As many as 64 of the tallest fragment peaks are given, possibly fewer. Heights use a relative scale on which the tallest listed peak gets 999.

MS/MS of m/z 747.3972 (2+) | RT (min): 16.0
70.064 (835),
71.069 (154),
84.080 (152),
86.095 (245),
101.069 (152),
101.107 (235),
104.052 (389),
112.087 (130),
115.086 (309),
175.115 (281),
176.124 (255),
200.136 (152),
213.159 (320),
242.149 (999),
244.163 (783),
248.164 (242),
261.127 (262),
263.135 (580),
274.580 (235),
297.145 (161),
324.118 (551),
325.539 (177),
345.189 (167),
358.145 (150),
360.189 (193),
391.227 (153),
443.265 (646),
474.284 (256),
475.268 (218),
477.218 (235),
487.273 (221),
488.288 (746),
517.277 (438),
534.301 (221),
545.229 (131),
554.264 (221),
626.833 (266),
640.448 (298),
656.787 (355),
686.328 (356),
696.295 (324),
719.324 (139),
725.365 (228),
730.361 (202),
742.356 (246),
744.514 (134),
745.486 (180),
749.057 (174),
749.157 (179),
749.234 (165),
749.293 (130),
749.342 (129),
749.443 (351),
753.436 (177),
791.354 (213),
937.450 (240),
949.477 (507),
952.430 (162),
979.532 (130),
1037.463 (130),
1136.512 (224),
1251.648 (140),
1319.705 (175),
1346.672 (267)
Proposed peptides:
* VYPKC[+57.0215]TWLTTPK (low)
Neutral mass: 1492.780 Da
Assignments: {"244.16": "y(2)", "263.14": "b(2)", "360.19": "b(3)", "488.29": "b(4)", "70.06": "P immonium", "84.08": "K-NH3 immonium", "86.10": "L/I immonium", "101.11": "K immonium", "71.07": "P immonium isotope"}

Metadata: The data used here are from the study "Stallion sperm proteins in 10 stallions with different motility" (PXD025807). Organism: Equus caballus. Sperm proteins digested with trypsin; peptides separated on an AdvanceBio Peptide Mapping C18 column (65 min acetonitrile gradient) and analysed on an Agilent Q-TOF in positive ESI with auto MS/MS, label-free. The sample: material: spermatozoa; method: reversed-phase UHPLC, positive ESI, Q-TOF, auto MS/MS, label-free. For digestion, trypsin was used. The data were collected using CID fragmentation.